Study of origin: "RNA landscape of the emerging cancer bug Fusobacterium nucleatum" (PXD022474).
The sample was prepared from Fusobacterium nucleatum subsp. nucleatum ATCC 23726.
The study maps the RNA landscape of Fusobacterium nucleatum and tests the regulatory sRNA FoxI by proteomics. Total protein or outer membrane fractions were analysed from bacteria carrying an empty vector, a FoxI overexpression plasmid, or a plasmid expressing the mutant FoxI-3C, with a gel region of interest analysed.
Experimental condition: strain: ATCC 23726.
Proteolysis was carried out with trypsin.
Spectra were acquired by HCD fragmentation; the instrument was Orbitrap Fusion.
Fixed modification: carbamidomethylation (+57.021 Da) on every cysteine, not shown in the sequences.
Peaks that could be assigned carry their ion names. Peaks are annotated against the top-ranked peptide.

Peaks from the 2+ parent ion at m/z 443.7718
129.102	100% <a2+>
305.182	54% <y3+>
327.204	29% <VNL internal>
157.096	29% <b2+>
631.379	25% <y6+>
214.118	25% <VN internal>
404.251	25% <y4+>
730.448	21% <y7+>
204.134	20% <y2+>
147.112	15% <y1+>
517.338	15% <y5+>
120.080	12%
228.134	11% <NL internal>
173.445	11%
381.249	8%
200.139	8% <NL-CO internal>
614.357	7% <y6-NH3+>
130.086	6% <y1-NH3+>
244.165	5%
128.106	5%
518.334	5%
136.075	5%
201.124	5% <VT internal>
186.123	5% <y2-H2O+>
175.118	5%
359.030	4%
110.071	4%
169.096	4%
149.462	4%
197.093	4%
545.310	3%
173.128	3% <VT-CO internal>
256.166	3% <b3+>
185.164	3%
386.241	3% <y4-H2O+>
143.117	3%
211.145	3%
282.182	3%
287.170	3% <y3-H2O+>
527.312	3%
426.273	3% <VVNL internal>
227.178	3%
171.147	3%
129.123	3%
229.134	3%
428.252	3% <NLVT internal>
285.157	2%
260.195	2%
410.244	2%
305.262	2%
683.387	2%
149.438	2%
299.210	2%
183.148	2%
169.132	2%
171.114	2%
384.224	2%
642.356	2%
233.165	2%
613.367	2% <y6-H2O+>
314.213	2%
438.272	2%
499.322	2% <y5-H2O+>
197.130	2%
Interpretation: GVVNLVTGK
Match confidence: 0.99
Mods: none
Precursor error: +0.8 ppm
Cleavages seen: 7 of 8
Protein match: Aldehyde dehydrogenase (NAD) family protein (aldA, D5RD92)
Species: Fusobacterium nucleatum
Observed mass: 885.529 Da